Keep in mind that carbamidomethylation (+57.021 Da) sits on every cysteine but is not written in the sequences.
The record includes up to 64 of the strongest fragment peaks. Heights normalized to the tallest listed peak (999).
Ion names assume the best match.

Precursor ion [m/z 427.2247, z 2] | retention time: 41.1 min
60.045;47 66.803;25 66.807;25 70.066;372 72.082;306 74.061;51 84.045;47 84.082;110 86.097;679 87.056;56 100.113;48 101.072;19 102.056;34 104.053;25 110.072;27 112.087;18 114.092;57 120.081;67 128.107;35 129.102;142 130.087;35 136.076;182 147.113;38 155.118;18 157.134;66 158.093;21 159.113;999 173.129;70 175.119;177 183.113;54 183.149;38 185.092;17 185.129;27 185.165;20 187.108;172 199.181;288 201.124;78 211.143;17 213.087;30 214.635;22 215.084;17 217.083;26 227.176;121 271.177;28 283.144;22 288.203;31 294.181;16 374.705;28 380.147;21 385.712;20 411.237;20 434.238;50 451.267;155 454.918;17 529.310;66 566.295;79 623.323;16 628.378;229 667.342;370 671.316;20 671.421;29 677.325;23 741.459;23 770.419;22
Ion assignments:
y1 +R: 175.119
y2 +L: 288.203
y3 +Y: 451.267
y4 +D: 566.295
y5 +T: 667.342
b2 +SV: 187.108
y1-NH3: 158.093
y2-NH3: 271.177
y3-NH3: 434.238
y6-H2O^2: 374.705
a1: 60.045
a2: 159.113
int. VT-CO: 173.129
int. VT-H2O: 183.113
int. VT: 201.124
int. TD: 217.083
int. TDY: 380.147
immonium V: 72.082
immonium T: 74.061
immonium L/I: 86.097
immonium R-NH3: 112.087
immonium Y: 136.076
Leading candidate: SVTDYLR [0.99]
PTMs: none | Molecular formula: C37H60N10O13 | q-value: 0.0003 | Species: Paracoccus denitrificans | Order not shown by the fragments: S1-V2

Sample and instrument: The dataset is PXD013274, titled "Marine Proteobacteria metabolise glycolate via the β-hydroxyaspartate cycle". Origin (species): Paracoccus denitrificans PD1222. Experimental condition: strain: PD1222; material: cells; time: mid-exponential phase; extract: SDS lysate, tryptic peptides (SP3). Peptides were produced with trypsin as the protease. Instrument of acquisition: Q Exactive.